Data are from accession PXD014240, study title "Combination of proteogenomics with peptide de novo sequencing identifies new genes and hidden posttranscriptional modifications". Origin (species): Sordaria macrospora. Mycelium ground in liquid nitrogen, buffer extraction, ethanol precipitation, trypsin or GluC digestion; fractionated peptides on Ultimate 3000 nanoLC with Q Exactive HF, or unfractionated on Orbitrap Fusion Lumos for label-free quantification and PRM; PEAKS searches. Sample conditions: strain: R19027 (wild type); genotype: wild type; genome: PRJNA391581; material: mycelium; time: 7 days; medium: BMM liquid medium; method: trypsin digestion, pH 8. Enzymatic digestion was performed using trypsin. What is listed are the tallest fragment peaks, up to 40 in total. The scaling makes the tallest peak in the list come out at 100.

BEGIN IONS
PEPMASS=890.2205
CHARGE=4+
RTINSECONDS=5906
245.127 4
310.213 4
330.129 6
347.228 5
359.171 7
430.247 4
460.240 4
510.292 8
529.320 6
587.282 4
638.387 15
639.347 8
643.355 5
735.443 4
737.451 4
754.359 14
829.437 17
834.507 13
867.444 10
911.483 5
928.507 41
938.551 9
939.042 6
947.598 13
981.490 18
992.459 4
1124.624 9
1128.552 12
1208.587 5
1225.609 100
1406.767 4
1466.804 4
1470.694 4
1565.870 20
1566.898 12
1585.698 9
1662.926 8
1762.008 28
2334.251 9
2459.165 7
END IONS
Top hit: KMAVVNWVPVKVDVPVIVDDEPFNLDEYLSK 0.99
Mods: none
Chemical formula: C165H257N37O48S
Calculated mass: 3556.8527 Da
Precursor mass error: +0.0 ppm
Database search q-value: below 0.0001
Protein match: Ubiquitin carboxyl-terminal hydrolase (SMACR_09023, A0A8S8ZXH7)
Protein positions: 533-563
Precursor neutral mass: 3556.853 Da
Matched peaks:
245.127  internal PF
310.213  internal PVI
330.129  internal VDD
347.228  y3
359.171  internal PFN
430.247  b4
510.292  y4
529.320  b5
587.282  internal PFNLD
638.387  internal PVKVDV
643.355  b6
754.359  y6
829.437  b7
867.444  y7
911.483  b8-NH3
928.507  b8
981.490  y8
1124.624  b10
1128.552  y9
1208.587  y10-NH3
1225.609  y10
1466.804  b13
1565.870  b14
1662.926  b15
1762.008  b16